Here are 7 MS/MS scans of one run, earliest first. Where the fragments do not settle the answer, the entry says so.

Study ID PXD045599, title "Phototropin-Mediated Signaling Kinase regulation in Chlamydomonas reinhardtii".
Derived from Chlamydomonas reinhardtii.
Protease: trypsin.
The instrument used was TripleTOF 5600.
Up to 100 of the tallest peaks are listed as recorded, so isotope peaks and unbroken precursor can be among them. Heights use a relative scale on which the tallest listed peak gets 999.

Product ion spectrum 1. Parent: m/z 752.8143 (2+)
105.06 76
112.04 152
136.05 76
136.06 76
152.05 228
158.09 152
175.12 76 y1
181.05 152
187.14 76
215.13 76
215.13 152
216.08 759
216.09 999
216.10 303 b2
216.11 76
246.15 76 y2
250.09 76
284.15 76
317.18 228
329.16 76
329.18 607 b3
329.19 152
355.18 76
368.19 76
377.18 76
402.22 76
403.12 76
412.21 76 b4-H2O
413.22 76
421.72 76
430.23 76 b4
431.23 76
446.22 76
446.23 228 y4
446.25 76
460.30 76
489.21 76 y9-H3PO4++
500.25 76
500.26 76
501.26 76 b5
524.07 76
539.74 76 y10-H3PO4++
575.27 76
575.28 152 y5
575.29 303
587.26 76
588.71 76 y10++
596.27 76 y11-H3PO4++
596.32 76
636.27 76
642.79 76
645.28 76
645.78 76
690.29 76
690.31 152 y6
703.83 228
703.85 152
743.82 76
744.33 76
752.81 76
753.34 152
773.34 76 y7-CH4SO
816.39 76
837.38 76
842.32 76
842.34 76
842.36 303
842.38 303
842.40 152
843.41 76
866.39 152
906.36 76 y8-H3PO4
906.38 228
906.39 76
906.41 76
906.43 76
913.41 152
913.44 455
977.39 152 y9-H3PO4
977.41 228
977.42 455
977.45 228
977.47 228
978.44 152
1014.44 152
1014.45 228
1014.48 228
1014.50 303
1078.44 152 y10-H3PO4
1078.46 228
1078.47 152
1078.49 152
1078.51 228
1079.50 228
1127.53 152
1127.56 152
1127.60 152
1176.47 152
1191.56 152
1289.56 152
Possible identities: {"SQLTAS[Phospho]M[Oxidation]DEEAAR": 0.99}

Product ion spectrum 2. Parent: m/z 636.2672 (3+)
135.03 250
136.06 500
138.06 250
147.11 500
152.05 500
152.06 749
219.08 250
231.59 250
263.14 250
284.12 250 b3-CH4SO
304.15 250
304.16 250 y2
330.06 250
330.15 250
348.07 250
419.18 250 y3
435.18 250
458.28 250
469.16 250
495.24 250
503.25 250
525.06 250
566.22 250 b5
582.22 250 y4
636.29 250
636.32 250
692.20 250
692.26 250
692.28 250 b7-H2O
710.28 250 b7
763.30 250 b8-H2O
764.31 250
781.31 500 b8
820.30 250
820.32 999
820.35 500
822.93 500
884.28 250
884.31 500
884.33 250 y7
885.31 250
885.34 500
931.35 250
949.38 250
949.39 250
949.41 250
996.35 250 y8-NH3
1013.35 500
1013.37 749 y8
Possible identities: {"AM[Oxidation]EFAGSAIEGMNM[Dioxidation]DER": 0.80, "AM[Oxidation]EFAGSAIEGM[Dioxidation]NMDER": 0.10}
These differ only in where the modification sits.

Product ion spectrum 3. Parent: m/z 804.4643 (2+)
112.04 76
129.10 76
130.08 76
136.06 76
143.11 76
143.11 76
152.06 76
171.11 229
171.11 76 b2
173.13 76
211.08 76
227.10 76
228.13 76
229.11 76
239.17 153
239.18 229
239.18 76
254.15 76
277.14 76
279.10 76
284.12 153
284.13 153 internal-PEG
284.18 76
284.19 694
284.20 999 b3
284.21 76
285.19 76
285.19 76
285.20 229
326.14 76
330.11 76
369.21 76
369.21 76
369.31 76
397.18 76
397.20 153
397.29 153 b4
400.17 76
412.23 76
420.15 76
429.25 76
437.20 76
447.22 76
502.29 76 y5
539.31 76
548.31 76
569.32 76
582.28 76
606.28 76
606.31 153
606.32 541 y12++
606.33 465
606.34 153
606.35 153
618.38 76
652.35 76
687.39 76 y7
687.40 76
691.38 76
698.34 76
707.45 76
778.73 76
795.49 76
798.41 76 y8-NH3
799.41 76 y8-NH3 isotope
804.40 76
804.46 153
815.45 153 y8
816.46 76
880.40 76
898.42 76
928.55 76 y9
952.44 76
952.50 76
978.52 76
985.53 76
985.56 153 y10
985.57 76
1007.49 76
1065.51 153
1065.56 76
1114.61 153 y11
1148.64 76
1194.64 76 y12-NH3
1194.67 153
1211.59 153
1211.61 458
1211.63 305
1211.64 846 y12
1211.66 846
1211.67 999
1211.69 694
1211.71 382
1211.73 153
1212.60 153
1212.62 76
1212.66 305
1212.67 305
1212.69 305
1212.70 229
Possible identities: {"GILIPEGLQANGANIK": 0.99}

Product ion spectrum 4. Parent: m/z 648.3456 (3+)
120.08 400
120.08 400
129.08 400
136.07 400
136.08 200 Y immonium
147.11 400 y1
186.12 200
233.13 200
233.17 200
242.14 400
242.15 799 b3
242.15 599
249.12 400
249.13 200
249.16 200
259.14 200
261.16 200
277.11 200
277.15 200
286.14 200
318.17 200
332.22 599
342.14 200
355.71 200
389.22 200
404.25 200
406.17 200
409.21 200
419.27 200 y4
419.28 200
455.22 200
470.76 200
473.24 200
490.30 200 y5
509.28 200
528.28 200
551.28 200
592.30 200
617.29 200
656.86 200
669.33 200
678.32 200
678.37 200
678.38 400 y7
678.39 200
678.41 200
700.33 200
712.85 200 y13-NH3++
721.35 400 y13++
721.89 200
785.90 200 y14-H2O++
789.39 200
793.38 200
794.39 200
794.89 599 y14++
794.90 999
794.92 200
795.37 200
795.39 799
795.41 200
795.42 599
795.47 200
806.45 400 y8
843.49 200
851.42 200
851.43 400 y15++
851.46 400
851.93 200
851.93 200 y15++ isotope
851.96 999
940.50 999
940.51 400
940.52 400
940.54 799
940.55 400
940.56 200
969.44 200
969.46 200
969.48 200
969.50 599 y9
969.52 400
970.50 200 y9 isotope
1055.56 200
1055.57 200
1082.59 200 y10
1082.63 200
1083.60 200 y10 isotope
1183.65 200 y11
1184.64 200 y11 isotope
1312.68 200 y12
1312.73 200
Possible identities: {"GAILFEETLYQSTASGKK": 0.99}

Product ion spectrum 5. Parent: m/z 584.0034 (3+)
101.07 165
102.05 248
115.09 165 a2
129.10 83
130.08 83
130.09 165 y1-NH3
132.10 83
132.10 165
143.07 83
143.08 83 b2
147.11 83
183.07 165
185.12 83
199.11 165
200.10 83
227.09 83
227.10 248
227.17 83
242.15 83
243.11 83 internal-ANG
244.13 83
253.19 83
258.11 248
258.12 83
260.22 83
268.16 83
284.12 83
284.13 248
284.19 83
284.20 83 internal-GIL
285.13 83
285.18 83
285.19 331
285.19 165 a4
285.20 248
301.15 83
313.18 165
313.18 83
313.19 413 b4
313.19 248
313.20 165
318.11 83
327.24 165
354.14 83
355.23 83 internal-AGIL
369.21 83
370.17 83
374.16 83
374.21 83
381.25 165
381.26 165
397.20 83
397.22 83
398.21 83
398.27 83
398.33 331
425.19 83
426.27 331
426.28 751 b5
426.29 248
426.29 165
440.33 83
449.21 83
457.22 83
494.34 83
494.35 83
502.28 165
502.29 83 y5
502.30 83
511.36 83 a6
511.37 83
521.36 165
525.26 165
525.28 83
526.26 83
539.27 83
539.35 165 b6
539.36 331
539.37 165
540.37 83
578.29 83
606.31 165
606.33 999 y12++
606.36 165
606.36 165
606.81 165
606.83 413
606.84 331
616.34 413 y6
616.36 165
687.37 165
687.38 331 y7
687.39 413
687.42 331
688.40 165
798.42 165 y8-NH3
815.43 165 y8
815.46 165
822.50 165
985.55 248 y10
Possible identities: {"AAGILIPEGLQANGANIK": 0.99}

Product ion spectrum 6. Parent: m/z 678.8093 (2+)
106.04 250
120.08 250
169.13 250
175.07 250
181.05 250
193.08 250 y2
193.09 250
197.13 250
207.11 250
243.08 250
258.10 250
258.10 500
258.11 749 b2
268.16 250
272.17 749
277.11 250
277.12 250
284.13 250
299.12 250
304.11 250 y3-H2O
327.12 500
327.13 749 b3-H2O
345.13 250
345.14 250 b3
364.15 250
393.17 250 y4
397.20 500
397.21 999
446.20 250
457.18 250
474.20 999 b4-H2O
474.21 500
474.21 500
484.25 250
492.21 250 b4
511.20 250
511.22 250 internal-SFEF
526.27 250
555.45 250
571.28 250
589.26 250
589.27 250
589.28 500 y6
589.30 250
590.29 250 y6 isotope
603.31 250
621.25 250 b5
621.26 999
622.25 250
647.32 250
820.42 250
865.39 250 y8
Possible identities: {"[Carbamyl]-DVSFEFPVAESS": 0.85}

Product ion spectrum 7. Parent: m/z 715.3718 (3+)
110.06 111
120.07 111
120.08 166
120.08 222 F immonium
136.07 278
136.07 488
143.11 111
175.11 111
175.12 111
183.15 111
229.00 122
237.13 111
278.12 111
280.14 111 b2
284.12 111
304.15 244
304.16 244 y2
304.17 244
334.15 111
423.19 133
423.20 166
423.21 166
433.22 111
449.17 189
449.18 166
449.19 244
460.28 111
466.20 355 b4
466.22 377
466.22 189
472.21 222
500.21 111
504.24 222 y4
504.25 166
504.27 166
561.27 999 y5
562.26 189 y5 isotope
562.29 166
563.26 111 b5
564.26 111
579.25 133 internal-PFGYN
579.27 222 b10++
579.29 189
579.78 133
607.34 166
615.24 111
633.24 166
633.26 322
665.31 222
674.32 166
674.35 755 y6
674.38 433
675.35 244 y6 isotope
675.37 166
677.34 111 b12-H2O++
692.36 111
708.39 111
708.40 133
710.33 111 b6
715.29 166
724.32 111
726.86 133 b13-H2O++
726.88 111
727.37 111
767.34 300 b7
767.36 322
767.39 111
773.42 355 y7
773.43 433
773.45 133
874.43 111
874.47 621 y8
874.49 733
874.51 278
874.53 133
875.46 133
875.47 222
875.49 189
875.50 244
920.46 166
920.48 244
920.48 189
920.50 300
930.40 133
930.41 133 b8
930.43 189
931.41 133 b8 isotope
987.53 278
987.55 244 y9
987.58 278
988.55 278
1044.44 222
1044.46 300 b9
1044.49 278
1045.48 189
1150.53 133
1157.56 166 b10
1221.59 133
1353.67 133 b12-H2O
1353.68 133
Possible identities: {"[Carbamyl]-HVADPFGYNLLTVLGAEER": 0.60}